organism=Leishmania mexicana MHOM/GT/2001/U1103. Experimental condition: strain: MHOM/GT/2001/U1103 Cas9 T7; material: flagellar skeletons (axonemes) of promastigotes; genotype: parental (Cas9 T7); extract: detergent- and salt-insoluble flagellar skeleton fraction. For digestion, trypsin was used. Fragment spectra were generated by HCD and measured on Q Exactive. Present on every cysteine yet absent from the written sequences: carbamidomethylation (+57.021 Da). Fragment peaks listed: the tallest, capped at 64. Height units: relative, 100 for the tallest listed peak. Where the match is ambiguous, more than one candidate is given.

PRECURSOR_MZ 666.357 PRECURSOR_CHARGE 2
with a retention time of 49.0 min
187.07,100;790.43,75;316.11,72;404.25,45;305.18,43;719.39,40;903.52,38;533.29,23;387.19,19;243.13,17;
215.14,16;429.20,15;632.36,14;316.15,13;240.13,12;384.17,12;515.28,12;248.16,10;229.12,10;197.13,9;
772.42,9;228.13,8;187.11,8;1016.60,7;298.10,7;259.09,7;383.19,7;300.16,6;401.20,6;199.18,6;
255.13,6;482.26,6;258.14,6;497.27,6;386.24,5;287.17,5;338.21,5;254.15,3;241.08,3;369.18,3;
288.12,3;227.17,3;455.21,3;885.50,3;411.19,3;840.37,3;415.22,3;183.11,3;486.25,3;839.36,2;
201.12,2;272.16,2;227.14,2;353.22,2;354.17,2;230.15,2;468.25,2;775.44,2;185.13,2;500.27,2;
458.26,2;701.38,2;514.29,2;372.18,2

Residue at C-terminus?
K, that is, lysine.

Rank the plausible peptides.
GEELLASVEVGTK
Estimated probability: 99%

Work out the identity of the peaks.
y2 at 248.16; y3 at 305.18; y4 at 404.25; y5 at 533.29; y6 at 632.36; y7 at 719.39; y8 at 790.43; y9 at 903.52; y10 at 1016.60; b2 at 187.07; b3 at 316.11; b4 at 429.20; y2-18 at 230.15; y3-18 at 287.17; y4-18 at 386.24; y5-18 at 515.28; y7-18 at 701.38; y8-18 at 772.42; y9-18 at 885.50; b3-18 at 298.10; b4-18 at 411.19; a3 at 288.12; a4 at 401.20; internal-LA at 185.13; internal-SV at 187.11; internal-LL-28 at 199.18; internal-VE-28 at 201.12; internal-EL-28 at 215.14; internal-LL at 227.17; internal-VE at 229.12; internal-ASV-18 at 240.13; internal-EE-18 at 241.08; internal-EL at 243.13; internal-LAS-18 at 254.15; internal-ASV at 258.14; internal-EE at 259.09; internal-LAS at 272.16; internal-SVE at 316.15; internal-ASVE at 387.19; internal-SVEV at 415.22

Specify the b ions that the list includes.
b2, b3 and b4.

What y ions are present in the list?
y2, y3, y4, y5, y6, y7, y8, y9 and y10.